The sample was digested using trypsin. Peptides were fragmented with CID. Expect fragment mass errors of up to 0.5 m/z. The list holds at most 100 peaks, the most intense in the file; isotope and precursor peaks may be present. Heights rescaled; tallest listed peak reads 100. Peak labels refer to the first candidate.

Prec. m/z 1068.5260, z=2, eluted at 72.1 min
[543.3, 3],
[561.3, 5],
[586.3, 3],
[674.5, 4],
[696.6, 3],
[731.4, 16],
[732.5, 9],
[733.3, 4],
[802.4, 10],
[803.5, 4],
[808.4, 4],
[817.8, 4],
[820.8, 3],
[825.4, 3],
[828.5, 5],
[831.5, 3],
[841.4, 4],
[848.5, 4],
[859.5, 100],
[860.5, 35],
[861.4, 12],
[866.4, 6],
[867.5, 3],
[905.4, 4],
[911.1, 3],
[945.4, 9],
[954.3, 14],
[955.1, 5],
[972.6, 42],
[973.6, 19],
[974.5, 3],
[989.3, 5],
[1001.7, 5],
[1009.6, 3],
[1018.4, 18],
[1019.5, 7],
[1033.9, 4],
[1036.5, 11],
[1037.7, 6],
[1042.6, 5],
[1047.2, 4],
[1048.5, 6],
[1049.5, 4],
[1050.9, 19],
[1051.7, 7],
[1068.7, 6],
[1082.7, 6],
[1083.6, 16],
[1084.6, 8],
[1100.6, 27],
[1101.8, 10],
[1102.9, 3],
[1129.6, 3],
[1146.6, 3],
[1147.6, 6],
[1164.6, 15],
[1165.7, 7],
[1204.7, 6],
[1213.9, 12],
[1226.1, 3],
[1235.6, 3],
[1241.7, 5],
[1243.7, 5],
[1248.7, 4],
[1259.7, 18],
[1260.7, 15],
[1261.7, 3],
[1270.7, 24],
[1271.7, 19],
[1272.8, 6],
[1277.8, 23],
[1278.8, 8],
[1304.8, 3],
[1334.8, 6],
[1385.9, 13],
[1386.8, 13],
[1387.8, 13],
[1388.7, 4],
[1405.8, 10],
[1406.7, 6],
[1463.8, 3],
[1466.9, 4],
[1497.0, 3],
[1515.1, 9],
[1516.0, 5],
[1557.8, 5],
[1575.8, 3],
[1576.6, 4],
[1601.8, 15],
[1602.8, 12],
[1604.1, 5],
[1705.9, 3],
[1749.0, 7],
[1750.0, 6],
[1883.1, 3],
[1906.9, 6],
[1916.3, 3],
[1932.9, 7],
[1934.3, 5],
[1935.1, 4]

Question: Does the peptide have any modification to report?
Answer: The answer is no.

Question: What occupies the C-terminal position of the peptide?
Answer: Lysine, i.e. K.

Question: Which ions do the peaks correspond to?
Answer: 543.3 (y5-H2O), 561.3 (y5), 674.5 (y6), 731.4 (y7), 732.5 (y7 13C), 802.4 (y8), 803.5 (y8 13C), 859.5 (y9), 860.5 (y9 13C), 866.4 (b8), 867.5 (b8 13C), 905.4 (b9-H2O), 954.3 (y19(2+)), 972.6 (y10), 973.6 (y10 13C), 1018.4 (y20(2+) or b10-H2O), 1036.5 (b10), 1037.7 (b10 13C), 1083.6 (y11-NH3), 1084.6 (y11-NH3 13C), 1100.6 (y11), 1101.8 (y11 13C), 1146.6 (b11-H2O), 1147.6 (b11-NH3), 1164.6 (b11), 1165.7 (b11 13C), 1213.9 (y12), 1259.7 (b12-H2O), 1260.7 (b12-H2O 13C), 1270.7 (y13), 1271.7 (y13 13C), 1334.8 (b13), 1385.9 (y14), 1386.8 (y14 13C), 1405.8 (b14), 1406.7 (b14 13C), 1557.8 (b16-H2O), 1575.8 (b16), 1601.8 (y16), 1602.8 (y16 13C), 1749.0 (y17), 1750.0 (y17 13C), 1906.9 (y19), 1932.9 (b19)

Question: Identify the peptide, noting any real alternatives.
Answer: TQSAFSEDGLQIGAGLEDLGK
Estimated confidence: secure

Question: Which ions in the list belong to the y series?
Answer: y5, y6, y7, y8, y9, y10, y11, y12, y13, y14, y16, y17 and y19.

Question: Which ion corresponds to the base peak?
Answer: The peak at m/z 859.5 is y9: the last 9 residues (GAGLEDLGK), charge 1+.